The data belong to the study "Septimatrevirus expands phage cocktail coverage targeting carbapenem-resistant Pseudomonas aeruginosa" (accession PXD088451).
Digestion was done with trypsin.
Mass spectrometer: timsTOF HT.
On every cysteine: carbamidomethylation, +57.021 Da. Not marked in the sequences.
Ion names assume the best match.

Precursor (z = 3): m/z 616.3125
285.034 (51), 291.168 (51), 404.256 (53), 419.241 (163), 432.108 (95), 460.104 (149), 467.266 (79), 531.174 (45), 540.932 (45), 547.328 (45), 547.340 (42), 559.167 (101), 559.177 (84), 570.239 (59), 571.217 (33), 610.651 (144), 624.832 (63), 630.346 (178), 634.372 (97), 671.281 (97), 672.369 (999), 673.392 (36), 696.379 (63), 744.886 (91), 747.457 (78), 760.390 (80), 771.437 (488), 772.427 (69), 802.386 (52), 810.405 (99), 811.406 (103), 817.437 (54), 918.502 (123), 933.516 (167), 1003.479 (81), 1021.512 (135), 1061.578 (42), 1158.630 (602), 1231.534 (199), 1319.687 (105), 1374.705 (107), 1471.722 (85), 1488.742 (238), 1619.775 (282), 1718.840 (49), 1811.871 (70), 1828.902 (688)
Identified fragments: 419.241 = y3 +PFR | 547.340 = y4 +K | 634.372 = y5 +S | 747.457 = y6 +L | 933.516 = y8 +GE | 467.266 = y8²⁺ | 1061.578 = y9 +Q | 1158.630 = y10 +P | 630.346 = y11²⁺ +T | 1374.705 = y12 +D | 1488.742 = y13 +N | 744.886 = y13²⁺ | 1619.775 = y14 +M | 810.405 = y14²⁺ | 1718.840 = y15 +V | 1471.722 = y13-NH3 | 570.239 = b5-H2O | 571.217 = b5-NH3 | 671.281 = b6-H2O
Rank 1: QVMNDTPQGELSKPFR
How sure: 99%
Modified residues: none
Calculated monoisotopic mass: 1845.9043 Da
Precursor mass error: +6.1 ppm
Share of listed intensity explained: 38%
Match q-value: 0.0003
Residues whose order the peaks leave open: G9-E10, P14-R16